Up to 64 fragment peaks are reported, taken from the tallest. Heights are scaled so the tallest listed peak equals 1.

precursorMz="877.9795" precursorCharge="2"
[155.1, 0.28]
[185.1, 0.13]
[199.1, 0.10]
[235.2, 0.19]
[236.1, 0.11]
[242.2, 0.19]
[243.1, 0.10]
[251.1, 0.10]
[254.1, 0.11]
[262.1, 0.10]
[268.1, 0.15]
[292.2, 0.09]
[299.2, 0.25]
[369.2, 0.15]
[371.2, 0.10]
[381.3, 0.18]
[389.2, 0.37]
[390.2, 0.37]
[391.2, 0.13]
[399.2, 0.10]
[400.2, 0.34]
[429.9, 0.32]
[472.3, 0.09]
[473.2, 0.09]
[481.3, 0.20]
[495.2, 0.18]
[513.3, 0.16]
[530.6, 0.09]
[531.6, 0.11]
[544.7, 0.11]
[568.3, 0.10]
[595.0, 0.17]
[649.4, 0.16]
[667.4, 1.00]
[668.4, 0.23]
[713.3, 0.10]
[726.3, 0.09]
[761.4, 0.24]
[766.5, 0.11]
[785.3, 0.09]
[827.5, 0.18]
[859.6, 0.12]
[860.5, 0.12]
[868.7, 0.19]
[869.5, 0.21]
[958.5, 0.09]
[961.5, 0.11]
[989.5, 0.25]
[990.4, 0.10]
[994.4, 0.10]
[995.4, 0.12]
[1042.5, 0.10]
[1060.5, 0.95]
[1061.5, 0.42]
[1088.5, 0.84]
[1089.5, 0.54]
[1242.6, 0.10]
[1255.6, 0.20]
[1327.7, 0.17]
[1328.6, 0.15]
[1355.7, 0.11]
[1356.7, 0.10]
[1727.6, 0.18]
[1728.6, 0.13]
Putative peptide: R(+10)VHLMNPMVPGLTGSK(+8) (confidence 99%)
Formula: C63[13C]12H129N17[15N]6O20S2; Theoretical neutral mass: 1753.9450 Da; Precursor error: -0.3 ppm; Matched intensity: 49%; Bonds covered: 8 of 15; Protein match: Tyrosine--tRNA ligase, cytoplasmic (YARS1, P54577); Location: 207-222; Residues whose order the peaks leave open: R1-N6, P7-M8, P10-G11
What each peak is: y1 = 155.1, y2 = 242.2, y3 = 299.2, y4 = 400.2, b8++ or y5-H2O = 495.2, y5 = 513.3, y7-H2O = 649.4, y7 = 667.4, y7 iso1 = 668.4, b6 = 761.4, y8 = 766.5, a8 = 961.5, b8 = 989.5, b8 iso1 = 990.4, y10 = 994.4, a9 = 1060.5, b9 = 1088.5, b9 iso1 = 1089.5, b11 = 1242.6, b12 = 1355.7, b12 iso1 = 1356.7

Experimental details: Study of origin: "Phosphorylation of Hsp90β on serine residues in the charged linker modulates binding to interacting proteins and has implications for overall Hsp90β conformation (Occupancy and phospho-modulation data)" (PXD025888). Material from Homo sapiens was analysed. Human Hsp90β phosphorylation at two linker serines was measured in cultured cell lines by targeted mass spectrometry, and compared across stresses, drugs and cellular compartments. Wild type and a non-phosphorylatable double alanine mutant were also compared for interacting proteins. Acquisition was done on Orbitrap Fusion. Expect fragment mass errors of up to 0.5 m/z.